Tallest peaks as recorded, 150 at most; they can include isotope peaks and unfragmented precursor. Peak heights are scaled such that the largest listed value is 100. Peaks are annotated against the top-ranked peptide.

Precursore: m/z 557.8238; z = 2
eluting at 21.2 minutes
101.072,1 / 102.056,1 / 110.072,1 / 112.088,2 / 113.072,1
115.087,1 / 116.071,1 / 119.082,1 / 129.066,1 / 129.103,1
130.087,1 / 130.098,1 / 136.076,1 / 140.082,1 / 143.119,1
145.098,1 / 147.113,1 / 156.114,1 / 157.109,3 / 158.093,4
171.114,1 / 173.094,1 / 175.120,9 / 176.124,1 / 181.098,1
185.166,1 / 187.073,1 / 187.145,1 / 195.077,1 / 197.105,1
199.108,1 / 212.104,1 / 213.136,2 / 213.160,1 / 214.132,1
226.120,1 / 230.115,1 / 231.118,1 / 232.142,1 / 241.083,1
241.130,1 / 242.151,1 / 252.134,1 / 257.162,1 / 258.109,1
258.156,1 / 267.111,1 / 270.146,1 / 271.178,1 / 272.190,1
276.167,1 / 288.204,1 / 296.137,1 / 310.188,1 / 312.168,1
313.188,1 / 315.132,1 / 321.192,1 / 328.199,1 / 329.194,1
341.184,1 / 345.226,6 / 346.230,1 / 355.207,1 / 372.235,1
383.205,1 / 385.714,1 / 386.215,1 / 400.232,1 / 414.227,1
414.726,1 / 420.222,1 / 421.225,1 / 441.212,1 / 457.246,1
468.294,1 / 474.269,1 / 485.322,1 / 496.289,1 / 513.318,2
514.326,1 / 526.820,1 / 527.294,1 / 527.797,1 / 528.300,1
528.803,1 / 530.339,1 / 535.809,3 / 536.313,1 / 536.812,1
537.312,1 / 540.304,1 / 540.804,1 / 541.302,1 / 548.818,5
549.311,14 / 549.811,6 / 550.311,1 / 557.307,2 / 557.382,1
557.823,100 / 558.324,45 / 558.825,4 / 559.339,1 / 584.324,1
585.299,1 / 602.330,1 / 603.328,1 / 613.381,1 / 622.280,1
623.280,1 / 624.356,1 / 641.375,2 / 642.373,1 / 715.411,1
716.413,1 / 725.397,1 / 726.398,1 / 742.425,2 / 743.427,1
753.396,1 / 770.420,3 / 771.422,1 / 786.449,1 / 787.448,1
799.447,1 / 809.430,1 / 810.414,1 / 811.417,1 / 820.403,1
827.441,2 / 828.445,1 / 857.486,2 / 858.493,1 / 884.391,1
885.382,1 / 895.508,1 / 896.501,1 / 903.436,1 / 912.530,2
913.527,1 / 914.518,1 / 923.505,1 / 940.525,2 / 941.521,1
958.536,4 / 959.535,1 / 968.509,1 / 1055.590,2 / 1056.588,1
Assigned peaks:
* 175.120 = y1 +R
* 288.204 = y2 +L
* 345.226 = y3 +G
* 474.269 = y4 +E
* 602.330 = y5 +Q
* 715.411 = y6 +L
* 786.449 = y7 +A
* 857.486 = y8 +A
* 958.536 = y9 +T
* 258.156 = b2 +RT
* 329.194 = b3 +A
* 400.232 = b4 +A
* 513.318 = b5 +L
* 257.162 = b5²⁺
* 641.375 = b6 +Q
* 321.192 = b6²⁺
* 770.420 = b7 +E
* 385.714 = b7²⁺
* 827.441 = b8 +G
* 414.227 = b8²⁺
* 940.525 = b9 +L
* 157.109 = y1-H2O
* 158.093 = y1-NH3
* 271.178 = y2-NH3
* 328.199 = y3-NH3
* 457.246 = y4-NH3
* 585.299 = y5-NH3
* 241.130 = b2-NH3
* 312.168 = b3-NH3
* 383.205 = b4-NH3
* 496.289 = b5-NH3
* 624.356 = b6-NH3
* 753.396 = b7-NH3
* 809.430 = b8-H2O
* 810.414 = b8-NH3
* 923.505 = b9-NH3
* 372.235 = a4
* 485.322 = a5
* 613.381 = a6
* 742.425 = a7
* 799.447 = a8
* 912.530 = a9
* 548.818 = p-H2O²⁺
* 549.311 = p-NH3²⁺
* 557.823 = p²⁺
* 143.119 = internal GL-CO
* 145.098 = internal TA-CO
* 171.114 = internal GL
* 173.094 = internal TA
* 187.073 = internal EG
* 230.115 = internal QE-CO
* 242.151 = internal LQ
* 258.109 = internal QE
* 313.188 = internal ALQ
* 315.132 = internal QEG
* 101.072 = Imm-Q
* 102.056 = Imm-E
* 112.088 = Imm-R-NH3
* 176.124 = y1 isotope
* 231.118 = internal QE-CO isotope
* 346.230 = y3 isotope
* 386.215 = b7²⁺ isotope
* 414.726 = b8²⁺ isotope
* 514.326 = b5 isotope
* 549.811 = p-NH3²⁺ isotope
* 550.311 = p-NH3²⁺ 2nd isotope
* 558.324 = p²⁺ isotope
* 558.825 = p²⁺ 2nd isotope
* 603.328 = y5 isotope
* 642.373 = b6 isotope
* 716.413 = y6 isotope
* 743.427 = a7 isotope
* 771.422 = b7 isotope
* 787.448 = y7 isotope
* 811.417 = b8-NH3 isotope
* 828.445 = b8 isotope
* 858.493 = y8 isotope
* 913.527 = a9 isotope
* 941.521 = b9 isotope
* 959.535 = y9 isotope
Rank 1: RTAALQEGLR
Conf.: 0.99
Theoretical neutral mass: 1113.6255 Da | Mass error: +6.8 ppm | Intensity explained: 87% | Protein: Formimidoyltransferase-cyclodeaminase (FTCD, O95954) | Residues: 436-445 | Observed mass: 1113.633 Da

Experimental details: The sample was taken from Homo sapiens. Cleaved with trypsin. Acquired with HCD fragmentation.